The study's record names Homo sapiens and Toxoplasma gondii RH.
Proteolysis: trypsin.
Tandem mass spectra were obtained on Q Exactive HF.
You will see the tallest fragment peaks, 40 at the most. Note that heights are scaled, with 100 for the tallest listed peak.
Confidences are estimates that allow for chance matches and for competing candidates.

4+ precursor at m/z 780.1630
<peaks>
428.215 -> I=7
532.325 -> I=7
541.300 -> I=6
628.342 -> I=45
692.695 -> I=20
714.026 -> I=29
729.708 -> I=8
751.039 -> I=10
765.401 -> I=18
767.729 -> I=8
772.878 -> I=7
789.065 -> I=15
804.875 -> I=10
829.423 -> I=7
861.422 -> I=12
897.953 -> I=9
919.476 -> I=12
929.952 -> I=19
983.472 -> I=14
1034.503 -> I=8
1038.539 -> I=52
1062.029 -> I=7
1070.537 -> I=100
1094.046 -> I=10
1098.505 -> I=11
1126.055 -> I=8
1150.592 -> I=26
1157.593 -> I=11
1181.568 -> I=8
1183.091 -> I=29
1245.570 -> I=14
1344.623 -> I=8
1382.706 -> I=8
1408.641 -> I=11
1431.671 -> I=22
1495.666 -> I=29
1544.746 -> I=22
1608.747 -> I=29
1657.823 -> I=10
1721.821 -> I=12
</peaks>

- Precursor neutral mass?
  3116.623 Da, found by subtracting 1.00728 from the m/z and multiplying the difference by 4.

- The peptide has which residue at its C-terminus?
  The residue is arginine (R).

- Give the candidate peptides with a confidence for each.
  - GIQELLVPQPALHLLSYFDAM[Oxidation]HPENLR | 0.99

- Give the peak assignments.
  y5+ = 628.342 | y6+ = 765.401 | y8+ = 983.472 | y9+ = 1098.505 | y10+ = 1245.570 | y11+ = 1408.641 | y12+ = 1495.666 | y13+ = 1608.747 | y13++ = 804.875 | y14+ = 1721.821 | y14++ = 861.422 | y15++ = 929.952 | y18++ = 1070.537 | y18+++ = 714.026 | y20++ = 1183.091 | y20+++ = 789.065 | b4+ = 428.215 | b5+ = 541.300 | y8-CH4SO+ = 919.476 | y9-CH4SO+ = 1034.503 | y10-CH4SO+ = 1181.568 | y12-CH4SO+ = 1431.671 | y13-CH4SO+ = 1544.746 | y13-CH4SO++ = 772.878 | y14-CH4SO++ = 829.423 | y15-CH4SO++ = 897.953 | y18-CH4SO++ = 1038.539 | y18-NH3++ = 1062.029 | y19-NH3++ = 1126.055 | int(PALHL) = 532.325

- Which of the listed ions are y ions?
  y5, y6, y8, y9, y10, y11, y12, y13, y14, y15, y18 and y20.

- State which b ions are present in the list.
  b4 and b5.